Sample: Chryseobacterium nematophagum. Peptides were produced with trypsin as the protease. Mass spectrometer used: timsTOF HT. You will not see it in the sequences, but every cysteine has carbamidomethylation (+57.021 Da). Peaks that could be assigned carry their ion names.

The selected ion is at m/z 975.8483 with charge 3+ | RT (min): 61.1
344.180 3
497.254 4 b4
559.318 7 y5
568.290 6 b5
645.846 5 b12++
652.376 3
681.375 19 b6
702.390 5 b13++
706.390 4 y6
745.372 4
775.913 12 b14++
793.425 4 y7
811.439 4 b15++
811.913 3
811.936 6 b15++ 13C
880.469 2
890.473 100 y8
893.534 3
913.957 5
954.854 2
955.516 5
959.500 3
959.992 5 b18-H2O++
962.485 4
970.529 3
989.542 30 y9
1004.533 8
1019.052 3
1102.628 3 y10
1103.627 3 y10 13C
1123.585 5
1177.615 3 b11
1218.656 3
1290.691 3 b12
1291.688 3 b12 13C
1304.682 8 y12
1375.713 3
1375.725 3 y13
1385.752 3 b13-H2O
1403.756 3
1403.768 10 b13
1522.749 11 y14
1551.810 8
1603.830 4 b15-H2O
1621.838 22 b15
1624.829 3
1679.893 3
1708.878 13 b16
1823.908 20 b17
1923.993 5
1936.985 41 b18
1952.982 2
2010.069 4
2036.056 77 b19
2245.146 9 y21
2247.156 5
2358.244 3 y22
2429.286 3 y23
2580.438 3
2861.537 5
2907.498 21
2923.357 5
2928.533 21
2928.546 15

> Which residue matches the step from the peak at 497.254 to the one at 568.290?
Subtraction gives 71.036, which matches the residue mass of alanine (A) (71.037).

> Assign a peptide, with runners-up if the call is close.
VM(+15.99)HIALPIGNDLLM(+15.99)ASDIVPSFGQNLK - 99%

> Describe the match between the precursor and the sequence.
The calculated value is m/z 975.8453, and the resulting error is +3.1 ppm.